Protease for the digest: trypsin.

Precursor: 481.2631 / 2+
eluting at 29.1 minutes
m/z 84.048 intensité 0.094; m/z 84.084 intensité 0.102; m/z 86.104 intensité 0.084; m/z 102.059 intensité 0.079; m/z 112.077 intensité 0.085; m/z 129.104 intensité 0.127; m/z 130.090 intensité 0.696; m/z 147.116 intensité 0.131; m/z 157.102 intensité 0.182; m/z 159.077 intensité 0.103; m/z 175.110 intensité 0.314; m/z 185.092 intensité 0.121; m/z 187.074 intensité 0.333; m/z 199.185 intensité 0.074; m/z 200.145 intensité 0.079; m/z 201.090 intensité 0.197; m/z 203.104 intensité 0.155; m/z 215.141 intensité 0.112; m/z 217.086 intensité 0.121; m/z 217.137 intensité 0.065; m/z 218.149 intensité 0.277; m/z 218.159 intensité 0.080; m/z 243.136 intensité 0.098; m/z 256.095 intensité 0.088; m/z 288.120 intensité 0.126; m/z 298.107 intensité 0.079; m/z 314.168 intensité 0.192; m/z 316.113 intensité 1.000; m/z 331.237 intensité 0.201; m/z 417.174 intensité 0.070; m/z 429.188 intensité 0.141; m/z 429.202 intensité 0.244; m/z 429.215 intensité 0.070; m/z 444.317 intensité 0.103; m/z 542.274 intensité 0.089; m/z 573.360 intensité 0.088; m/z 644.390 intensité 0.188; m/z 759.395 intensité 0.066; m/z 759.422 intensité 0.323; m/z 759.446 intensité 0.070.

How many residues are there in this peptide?
9 residues.

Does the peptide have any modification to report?
No modifications to list.

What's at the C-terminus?
Lysine, written K.

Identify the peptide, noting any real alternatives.
TTDAELIAK - 99%

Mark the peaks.
a2 175.110, b2-H2O 185.092, b2 203.104, y2 218.149, TDA internal 288.120, DAE internal 316.113, y3 331.237, y4 444.317, y5 573.360, y6 644.390, y7 759.422